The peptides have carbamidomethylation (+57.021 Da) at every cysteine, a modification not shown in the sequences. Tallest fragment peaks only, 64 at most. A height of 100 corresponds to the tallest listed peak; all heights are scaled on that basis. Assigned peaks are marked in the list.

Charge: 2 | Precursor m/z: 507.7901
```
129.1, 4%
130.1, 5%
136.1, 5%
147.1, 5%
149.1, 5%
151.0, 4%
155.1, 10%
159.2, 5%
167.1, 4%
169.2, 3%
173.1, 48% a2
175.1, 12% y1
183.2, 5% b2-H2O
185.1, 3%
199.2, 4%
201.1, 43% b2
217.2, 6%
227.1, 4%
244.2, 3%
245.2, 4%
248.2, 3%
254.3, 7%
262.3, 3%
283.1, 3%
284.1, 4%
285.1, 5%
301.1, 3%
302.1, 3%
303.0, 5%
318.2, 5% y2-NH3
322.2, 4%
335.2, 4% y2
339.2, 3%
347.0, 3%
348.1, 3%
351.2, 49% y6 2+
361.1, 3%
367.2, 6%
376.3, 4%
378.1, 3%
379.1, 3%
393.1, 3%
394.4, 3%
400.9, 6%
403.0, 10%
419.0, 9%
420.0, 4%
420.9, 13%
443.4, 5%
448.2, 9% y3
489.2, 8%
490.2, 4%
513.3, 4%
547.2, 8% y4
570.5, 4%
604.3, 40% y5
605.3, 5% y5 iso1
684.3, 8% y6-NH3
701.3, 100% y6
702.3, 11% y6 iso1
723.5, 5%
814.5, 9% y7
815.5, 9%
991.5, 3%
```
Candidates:
1. SLLPGVLCR 0.99
PTMs: only the fixed ones | Chemical formula: C44H79N13O12S | Bonds covered: 7 of 8 | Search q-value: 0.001 | Organism: Homo sapiens

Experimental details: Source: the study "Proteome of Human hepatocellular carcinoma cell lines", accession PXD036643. The biological source of the sample is Homo sapiens. Experimental condition: run type: fraction series; strain: HCCLM3; material: cultured cells; health: hepatocellular carcinoma; medium: DMEM with 10% fetal bovine serum; extract: whole-cell lysate tryptic peptides, high-pH reversed-phase fractionated; fraction: 6. The protease used was trypsin. Fragment spectra were generated by HCD and measured on Q Exactive HF. The fragment scans are low resolution (about ±0.5 m/z).